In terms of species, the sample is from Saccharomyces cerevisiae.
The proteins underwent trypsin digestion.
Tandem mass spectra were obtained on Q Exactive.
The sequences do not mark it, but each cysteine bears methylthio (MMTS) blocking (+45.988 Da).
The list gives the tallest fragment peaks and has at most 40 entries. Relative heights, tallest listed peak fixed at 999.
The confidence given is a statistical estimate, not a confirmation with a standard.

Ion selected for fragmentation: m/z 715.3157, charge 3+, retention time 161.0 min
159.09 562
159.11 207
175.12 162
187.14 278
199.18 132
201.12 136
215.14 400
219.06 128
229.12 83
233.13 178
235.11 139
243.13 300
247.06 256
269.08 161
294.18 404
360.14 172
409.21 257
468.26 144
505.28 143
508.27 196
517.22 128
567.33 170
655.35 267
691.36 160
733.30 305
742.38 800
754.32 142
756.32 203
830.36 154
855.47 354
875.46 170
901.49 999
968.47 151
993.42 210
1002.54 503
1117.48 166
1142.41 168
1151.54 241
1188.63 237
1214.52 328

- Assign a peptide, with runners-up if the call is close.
  TDGKESDPYCFLSFVDFK
Reliability: 0.99

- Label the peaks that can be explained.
  y6 742.38, y8 1002.54, y2 294.18, y7 855.47, b7 733.30, y5 655.35, y3 409.21, y9 1151.54, b9 993.42, y4 508.27, b10 1142.41, b8 830.36
Further peaks fit a co-eluting peptide: LEWTPLWAVMGK (2+), giving b2 243.13, y5 505.28, y6 691.36, y8 901.49, y10 1188.63